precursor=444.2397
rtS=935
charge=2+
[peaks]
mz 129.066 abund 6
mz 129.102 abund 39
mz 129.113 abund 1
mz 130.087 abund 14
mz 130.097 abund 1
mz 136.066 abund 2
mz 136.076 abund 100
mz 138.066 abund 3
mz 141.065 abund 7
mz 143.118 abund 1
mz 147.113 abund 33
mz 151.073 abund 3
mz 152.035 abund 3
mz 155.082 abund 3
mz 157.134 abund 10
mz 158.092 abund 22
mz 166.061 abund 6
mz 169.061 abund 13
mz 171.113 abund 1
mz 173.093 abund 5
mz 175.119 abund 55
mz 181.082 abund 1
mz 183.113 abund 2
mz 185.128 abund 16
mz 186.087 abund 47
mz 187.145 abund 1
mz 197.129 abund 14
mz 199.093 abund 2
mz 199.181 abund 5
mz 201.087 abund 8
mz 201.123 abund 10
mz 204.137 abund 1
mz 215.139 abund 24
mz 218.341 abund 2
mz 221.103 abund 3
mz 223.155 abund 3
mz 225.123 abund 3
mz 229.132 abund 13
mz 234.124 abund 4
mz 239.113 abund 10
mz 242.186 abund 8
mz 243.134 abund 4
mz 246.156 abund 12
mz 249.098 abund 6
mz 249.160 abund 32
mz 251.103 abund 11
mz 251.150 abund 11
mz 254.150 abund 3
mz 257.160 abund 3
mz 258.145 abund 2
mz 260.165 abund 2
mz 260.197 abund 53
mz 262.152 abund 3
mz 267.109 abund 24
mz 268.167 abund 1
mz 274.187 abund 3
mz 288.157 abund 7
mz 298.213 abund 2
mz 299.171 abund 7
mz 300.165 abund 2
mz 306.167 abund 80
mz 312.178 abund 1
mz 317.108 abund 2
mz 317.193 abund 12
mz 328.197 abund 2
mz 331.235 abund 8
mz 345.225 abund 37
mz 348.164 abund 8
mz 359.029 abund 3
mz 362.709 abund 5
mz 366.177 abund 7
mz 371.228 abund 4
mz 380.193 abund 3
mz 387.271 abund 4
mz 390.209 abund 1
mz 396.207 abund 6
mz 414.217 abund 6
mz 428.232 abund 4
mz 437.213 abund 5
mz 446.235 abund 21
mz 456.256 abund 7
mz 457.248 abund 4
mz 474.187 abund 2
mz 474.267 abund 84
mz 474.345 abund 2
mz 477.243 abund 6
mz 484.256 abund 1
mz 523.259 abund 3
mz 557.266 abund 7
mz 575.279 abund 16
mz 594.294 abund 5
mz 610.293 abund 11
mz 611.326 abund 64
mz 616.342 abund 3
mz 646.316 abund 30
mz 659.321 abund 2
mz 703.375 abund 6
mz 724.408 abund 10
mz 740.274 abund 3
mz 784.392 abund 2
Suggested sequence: QWVEGLR
Confidence: medium
Next best: none
Assignments: 474.267 y4; 175.119 y1; 345.225 y3; 158.092 y1-NH3; 456.256 y4-H2O; 414.217 b3; 396.207 b3-H2O; 457.248 y4-NH3; 328.197 y3-NH3; 129.113 imm(R)

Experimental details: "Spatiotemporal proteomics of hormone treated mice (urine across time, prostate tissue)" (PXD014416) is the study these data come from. Sample organism: Mus musculus. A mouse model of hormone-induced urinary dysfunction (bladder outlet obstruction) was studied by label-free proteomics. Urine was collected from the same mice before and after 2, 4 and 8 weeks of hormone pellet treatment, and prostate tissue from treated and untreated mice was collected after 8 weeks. The peptides come from proteins digested with trypsin. Instrument: Q Exactive; fragmentation: HCD.